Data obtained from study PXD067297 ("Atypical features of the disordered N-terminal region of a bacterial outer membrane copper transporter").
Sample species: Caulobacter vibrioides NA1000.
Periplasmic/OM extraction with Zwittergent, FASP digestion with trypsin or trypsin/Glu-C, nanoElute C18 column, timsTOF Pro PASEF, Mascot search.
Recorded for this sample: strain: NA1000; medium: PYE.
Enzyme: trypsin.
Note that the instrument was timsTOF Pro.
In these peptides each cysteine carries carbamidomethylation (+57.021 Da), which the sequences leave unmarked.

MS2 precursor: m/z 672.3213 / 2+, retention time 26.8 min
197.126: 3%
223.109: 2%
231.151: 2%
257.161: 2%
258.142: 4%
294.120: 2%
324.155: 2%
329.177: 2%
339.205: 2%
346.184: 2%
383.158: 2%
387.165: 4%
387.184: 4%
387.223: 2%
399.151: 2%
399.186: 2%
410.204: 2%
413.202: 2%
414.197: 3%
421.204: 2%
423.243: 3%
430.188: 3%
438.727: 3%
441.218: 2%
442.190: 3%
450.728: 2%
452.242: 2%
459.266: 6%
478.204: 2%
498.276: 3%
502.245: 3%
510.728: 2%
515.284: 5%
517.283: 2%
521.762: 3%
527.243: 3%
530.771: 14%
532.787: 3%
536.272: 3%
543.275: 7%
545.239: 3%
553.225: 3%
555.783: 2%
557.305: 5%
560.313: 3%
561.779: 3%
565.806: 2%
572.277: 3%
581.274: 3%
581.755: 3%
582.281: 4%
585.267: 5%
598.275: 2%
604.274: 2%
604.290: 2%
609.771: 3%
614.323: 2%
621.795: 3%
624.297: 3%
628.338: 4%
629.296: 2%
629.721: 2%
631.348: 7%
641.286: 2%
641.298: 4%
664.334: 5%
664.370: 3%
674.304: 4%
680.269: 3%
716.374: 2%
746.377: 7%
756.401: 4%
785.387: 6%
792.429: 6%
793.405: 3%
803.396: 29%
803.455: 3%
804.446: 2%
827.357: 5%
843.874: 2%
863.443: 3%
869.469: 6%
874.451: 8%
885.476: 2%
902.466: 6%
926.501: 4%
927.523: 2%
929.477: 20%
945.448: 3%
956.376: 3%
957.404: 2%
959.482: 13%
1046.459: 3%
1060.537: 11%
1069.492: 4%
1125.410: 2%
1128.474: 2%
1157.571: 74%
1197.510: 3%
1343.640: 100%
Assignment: ADPMHQFQ(+0.98)IQK
How sure: 80%
Competing matches: none found
Fragment annotation:
y5+ 664.370
y6+ 792.429
y7+ 929.477
y8+ 1060.537
y8++ 530.771
y9+ 1157.571
b6+ 680.269
b7+ 827.357
b8+ 956.376
b9+ 1069.492
y2-H2O+ 257.161
y2-NH3+ 258.142
p+ 1343.640
PMHQF internal 641.286